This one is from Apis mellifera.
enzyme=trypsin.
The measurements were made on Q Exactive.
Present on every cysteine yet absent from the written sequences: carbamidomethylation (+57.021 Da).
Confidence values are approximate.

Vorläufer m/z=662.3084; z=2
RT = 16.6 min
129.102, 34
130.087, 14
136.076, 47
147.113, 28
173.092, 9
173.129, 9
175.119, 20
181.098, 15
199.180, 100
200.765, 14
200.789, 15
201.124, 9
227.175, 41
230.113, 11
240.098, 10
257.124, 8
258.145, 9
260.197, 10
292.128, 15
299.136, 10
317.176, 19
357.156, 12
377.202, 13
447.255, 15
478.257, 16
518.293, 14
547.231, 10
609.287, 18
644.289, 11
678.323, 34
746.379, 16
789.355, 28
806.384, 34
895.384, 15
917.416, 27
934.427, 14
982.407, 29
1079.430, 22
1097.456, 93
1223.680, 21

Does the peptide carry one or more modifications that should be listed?
No, none.

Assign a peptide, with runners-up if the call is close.
LLDSGNDMTTEK (prob. 99%)

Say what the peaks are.
129.102 [y1-H2O], 130.087 [y1-NH3], 147.113 [y1], 199.180 [a2], 227.175 [b2], 258.145 [y2-H2O], 377.202 [y3], 478.257 [y4], 609.287 [y5], 895.384 [y8], 982.407 [y9], 1079.430 [y10-H2O], 1097.456 [y10]
Another precursor seems to contribute: ILYQQCASNVK (2+, m/z 662.34): 447.255 [y4], 518.293 [b4], 678.323 [y6], 806.384 [b6]